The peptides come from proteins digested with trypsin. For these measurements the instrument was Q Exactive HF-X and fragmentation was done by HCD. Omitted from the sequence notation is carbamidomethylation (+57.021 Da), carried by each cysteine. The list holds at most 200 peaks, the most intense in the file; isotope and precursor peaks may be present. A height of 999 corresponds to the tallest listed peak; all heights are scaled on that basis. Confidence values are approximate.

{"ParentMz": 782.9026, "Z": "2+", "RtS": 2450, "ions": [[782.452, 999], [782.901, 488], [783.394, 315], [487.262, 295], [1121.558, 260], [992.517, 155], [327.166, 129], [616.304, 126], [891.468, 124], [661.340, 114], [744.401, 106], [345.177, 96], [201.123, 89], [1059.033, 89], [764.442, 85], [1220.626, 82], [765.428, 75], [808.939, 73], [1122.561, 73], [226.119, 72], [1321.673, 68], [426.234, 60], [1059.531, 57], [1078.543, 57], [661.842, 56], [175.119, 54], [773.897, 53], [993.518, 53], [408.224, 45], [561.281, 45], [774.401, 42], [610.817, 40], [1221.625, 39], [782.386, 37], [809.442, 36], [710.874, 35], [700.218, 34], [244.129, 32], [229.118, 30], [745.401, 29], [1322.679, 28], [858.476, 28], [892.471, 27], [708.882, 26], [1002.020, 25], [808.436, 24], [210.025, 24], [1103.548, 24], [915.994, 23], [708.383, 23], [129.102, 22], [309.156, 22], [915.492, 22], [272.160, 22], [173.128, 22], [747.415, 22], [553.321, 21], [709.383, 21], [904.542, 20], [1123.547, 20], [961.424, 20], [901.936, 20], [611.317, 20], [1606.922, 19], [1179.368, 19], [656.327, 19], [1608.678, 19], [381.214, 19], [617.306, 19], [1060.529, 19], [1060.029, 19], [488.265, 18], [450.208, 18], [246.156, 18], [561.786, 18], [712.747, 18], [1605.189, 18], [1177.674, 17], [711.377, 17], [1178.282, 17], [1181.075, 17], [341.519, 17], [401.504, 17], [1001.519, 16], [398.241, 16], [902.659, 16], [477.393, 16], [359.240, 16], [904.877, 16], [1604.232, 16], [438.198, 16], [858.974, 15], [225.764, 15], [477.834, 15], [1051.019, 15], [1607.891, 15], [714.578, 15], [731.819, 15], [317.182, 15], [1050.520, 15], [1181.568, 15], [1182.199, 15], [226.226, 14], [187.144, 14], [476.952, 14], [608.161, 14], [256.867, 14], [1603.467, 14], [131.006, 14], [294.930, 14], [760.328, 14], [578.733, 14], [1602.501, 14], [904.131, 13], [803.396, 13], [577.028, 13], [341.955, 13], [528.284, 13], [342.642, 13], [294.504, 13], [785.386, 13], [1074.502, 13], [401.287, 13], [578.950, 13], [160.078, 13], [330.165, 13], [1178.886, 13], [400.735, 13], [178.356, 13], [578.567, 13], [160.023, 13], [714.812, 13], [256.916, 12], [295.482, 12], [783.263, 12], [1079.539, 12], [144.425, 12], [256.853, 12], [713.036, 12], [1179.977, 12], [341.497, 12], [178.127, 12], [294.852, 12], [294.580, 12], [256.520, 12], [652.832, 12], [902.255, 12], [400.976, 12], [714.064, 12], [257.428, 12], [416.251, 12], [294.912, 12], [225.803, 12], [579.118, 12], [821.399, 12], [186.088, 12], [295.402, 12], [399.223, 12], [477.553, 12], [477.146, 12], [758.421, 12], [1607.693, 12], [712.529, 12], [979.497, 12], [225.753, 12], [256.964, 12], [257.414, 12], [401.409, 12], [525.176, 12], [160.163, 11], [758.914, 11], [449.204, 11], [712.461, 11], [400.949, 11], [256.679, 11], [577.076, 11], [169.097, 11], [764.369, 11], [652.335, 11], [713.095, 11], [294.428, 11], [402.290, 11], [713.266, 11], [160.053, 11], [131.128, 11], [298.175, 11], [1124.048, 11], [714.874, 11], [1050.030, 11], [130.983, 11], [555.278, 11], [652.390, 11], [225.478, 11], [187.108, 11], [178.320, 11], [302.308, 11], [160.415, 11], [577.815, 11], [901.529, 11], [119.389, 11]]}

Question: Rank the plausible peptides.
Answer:
1. GSVTVETFKEPSQR - confident

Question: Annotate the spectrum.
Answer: 782.901 = parent++; 487.262 = y4+; 1121.558 = y9+; 992.517 = y8+; 327.166 = b4-H2O+; 616.304 = y5+; 891.468 = y7+; 661.340 = y11++; 744.401 = y6+; 345.177 = b4+; 201.123 = int. VT; 1220.626 = y10+; 1122.561 = y9+ 13C; 226.119 = b3-H2O+; 1321.673 = y11+; 426.234 = b5-H2O+; 1078.543 = b10+; 661.842 = y11++ 13C; 175.119 = y1+; 773.897 = parent-H2O++; 993.518 = y8+ 13C; 561.281 = y9++; 774.401 = parent-H2O++ 13C; 610.817 = y10++; 1221.625 = y10+ 13C; 710.874 = y12++; 244.129 = b3+; 229.118 = int. VE; 745.401 = y6+ 13C; 1322.679 = y11+ 13C; 892.471 = y7+ 13C; 1103.548 = y9-H2O+; 173.128 = int. VT-CO; 611.317 = y10++ 13C; 656.327 = b7-H2O+; 617.306 = y5+ 13C; 488.265 = y4+ 13C; 561.786 = y9++ 13C; 711.377 = y12++ 13C; 317.182 = a4+; 803.396 = b8-H2O+; 330.165 = int. TVE; 1079.539 = b10+ 13C; 652.832 = y11-NH3++; 821.399 = b8+; 169.097 = int. SV-H2O; 652.335 = y11-H2O++; 555.278 = b6-H2O+; 187.108 = int. SV